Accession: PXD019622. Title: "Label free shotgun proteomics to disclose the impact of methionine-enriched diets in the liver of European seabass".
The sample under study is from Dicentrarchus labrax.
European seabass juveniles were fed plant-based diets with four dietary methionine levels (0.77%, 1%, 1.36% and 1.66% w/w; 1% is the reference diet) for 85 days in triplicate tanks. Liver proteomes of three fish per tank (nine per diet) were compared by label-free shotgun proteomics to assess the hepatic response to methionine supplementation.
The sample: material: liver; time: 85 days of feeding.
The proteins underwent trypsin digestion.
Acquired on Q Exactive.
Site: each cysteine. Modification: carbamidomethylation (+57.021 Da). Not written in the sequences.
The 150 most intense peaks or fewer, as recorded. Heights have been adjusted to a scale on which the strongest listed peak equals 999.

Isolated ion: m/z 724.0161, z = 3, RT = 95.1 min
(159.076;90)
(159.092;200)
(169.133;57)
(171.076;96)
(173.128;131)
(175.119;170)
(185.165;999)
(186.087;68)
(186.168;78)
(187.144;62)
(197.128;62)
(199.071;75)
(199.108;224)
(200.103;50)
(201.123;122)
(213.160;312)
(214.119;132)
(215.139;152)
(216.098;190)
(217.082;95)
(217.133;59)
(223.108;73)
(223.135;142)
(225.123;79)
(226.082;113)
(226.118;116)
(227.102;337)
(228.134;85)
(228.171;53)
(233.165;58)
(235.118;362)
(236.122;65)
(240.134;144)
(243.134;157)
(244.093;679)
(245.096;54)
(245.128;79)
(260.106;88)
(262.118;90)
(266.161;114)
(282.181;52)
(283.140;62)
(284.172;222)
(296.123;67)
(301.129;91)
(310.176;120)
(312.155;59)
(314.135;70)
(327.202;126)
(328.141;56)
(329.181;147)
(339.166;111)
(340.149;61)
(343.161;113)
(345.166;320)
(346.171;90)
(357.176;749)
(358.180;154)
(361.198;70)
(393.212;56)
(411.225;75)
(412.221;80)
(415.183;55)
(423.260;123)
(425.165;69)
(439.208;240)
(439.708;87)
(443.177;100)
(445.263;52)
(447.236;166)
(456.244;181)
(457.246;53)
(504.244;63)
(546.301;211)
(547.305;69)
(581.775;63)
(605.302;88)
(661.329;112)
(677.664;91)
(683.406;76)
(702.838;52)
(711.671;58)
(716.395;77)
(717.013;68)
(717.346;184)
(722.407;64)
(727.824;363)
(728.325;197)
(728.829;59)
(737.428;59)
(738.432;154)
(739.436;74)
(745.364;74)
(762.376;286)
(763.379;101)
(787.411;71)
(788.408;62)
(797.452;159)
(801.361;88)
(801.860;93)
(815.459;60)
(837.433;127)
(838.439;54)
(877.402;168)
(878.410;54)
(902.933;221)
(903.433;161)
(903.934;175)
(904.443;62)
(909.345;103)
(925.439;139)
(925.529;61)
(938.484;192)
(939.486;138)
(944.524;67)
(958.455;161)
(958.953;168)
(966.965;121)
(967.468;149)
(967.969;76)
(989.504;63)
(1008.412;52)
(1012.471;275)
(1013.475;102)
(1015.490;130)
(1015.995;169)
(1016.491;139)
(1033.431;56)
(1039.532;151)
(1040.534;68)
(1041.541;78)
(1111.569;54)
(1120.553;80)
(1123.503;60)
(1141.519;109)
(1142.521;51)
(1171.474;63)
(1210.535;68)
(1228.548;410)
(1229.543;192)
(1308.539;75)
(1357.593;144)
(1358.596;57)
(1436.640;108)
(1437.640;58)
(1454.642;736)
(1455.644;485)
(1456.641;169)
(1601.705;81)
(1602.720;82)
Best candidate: LVNELFPESESYTDVYHK, 99%
Modified residues: none | Formula: C99H144N22O33 | Monoisotopic mass: 2169.0266 Da | Precursor mass error: -0.1 ppm | Matched intensity: 43% | Neutral mass: 2169.026 Da | Order not fixed by the main ion series: L1-V2, H17-K18
Fragment annotation: a2 at 185.165, a2 isotope at 186.168, b2 at 213.160, y2-H2O at 266.161, y2 at 284.172, int. PES-H2O at 296.123, b3-NH3 at 310.176, int. PES at 314.135, b3 at 327.202, int. NEL-H2O at 339.166, int. VNE at 343.161, int. NEL at 357.176, int. NEL isotope at 358.180, int. PESE at 443.177, y3 at 447.236, b4 at 456.244, b4 isotope at 457.246, int. NELF at 504.244, y4 at 546.301, y4 isotope at 547.305, y5 at 661.329, b6 at 716.395, y12++ at 727.824, y12++ isotope at 728.325, y12++ 2nd isotope at 728.829, y6 at 762.376, y6 isotope at 763.379, y13++ at 801.361, y13++ isotope at 801.860, y7 at 925.439, y8 at 1012.471, y8 isotope at 1013.475, y9-H2O at 1123.503, y9 at 1141.519, y9 isotope at 1142.521, y10-H2O at 1210.535, y10 at 1228.548, y10 isotope at 1229.543, y11 at 1357.593, y11 isotope at 1358.596, y12-H2O at 1436.640, y12-H2O isotope at 1437.640, y12 at 1454.642, y12 isotope at 1455.644, y12 2nd isotope at 1456.641, y13 at 1601.705, y13 isotope at 1602.720